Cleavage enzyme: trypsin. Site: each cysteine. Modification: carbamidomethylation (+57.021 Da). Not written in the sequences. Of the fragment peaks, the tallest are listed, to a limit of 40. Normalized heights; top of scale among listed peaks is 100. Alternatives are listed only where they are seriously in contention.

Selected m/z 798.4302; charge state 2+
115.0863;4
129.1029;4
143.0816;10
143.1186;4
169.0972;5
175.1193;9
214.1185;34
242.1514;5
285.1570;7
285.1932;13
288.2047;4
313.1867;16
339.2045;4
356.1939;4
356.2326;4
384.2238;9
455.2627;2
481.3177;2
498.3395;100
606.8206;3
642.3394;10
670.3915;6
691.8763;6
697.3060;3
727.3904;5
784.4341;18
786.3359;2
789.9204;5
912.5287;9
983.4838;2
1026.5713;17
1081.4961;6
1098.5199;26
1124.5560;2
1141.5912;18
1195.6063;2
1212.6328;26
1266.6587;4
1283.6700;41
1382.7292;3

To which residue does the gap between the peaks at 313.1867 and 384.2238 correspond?
Peak-to-peak difference 71.0371; matches alanine (A), residue mass 71.0371.

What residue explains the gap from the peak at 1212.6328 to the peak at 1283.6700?
gap=71.0372; residue=alanine (A); residue mass=71.0371

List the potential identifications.
AAAVAADNKNGDPILR (confidence 99%)

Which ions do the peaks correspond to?
175.12: y1
288.20: y2
498.34: y4
670.39: y6
784.43: y7
912.53: y8
1026.57: y9
1141.59: y10
1212.63: y11
606.82: y11++
1283.67: y12
642.34: y12++
1382.73: y13
691.88: y13++
727.39: y14++
143.08: b2
214.12: b3
313.19: b4
384.22: b5
455.26: b6
983.48: b11
1098.52: b12
481.32: y4-NH3
1195.61: y11-NH3
1081.50: b12-NH3
115.09: a2
285.19: a4
789.92: p-NH3++
242.15: internal AAV

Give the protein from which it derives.
Uncharacterized protein (SMACR_03438, A0A8S8ZQ99), residues 81 to 96.